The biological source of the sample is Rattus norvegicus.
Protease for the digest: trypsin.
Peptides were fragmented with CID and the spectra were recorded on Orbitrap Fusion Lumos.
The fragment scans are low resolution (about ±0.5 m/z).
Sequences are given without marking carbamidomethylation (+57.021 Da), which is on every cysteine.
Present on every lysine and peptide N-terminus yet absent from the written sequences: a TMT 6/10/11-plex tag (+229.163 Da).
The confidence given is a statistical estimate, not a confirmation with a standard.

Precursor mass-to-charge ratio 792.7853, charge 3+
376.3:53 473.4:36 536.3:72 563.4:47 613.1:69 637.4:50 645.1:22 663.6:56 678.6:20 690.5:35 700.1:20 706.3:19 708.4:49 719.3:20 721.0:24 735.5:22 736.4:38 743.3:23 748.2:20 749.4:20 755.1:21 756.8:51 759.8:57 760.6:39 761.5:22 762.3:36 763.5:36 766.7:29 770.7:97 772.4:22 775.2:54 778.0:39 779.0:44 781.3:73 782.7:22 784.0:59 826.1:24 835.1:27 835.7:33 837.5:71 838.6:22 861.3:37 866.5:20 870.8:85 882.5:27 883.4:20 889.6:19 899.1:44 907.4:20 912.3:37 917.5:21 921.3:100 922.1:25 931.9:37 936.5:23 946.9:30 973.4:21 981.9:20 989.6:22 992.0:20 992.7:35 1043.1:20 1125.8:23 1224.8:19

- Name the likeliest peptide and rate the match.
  {"VLLLLTDGAVTDVEATCK": "99%"}

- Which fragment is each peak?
  921.3 b16²⁺
770.7 b13²⁺
870.8 b15²⁺
536.3 y2
837.5 y5
613.1 b10²⁺
663.6 b11²⁺
376.3 y1
637.4 y3
708.4 y4
563.4 b9²⁺
690.5 y11²⁺
835.1 b14²⁺
882.5 b6
721.0 b12²⁺
826.1 b14-H2O²⁺
936.5 y6
1125.8 b9
838.6 y5 isotope
748.2 y12²⁺
1224.8 b10